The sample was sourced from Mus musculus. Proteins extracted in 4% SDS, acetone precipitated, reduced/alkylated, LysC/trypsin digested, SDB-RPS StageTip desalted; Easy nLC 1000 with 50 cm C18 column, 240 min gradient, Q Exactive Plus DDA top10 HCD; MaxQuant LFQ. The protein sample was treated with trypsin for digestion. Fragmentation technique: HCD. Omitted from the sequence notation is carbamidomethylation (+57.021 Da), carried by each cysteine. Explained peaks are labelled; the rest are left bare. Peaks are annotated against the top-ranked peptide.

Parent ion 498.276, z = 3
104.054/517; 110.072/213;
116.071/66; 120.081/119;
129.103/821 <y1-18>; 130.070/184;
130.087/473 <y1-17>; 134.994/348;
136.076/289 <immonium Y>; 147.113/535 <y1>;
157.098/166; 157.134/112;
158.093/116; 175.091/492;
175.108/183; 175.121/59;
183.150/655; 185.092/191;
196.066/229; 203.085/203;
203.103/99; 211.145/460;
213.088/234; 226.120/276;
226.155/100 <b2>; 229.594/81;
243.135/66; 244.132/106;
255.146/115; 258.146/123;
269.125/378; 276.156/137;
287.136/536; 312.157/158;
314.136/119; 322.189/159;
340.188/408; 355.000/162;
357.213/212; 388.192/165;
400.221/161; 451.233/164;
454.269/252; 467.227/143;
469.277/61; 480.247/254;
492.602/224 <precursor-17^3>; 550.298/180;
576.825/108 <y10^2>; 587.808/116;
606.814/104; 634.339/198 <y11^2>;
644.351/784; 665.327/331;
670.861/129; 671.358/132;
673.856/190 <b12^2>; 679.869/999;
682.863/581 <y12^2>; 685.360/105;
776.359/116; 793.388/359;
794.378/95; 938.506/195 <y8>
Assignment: KPDTLGSNTRLYK
Confidence in the match: probable
PTMs: none; Molecular formula: C65H109N19O21; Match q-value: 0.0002; Observed mass: 1491.806 Da